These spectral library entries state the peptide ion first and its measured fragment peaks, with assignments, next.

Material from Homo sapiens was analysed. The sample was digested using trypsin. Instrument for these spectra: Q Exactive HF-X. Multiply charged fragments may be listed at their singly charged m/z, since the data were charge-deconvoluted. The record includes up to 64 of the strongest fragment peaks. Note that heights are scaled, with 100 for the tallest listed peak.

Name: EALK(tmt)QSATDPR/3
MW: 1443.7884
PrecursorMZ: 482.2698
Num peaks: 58
101.071 5 imm(Q)
102.055 3 a1
110.072 9
112.087 1 imm(R-NH3)
113.071 1
115.087 1
133.043 4
140.082 2
141.066 1
155.082 5
157.109 1 y1-H2O
157.126 1
157.134 2
158.093 2 y1-NH3
159.059 1
173.093 10 a2
175.119 19 y1
183.077 5 b2-H2O
187.054 2
198.088 1
199.072 1
201.088 8 b2
204.081 6
209.104 2
212.140 1
214.996 3
230.171 40 whole tag
232.076 1
252.110 2
254.162 3 y2-H2O
255.146 7 y2-NH3
268.167 2
272.173 100 y2
296.161 2 b3-H2O
313.245 5
330.271 7
361.118 2
375.292 2
376.277 2
386.261 11
463.309 3
471.350 4 int LK(tmt)
485.201 1
486.325 4 int K(tmt)Q
499.345 2
542.387 1 int ALK(tmt)
550.341 6
559.285 2 y5
625.426 2
646.318 2 y6
649.410 3
653.420 5 b4-H2O
670.446 1 int ALK(tmt)Q
671.430 2 b4
763.454 3
774.376 1 y7
843.444 1
860.470 4
Assignment confidence: 99%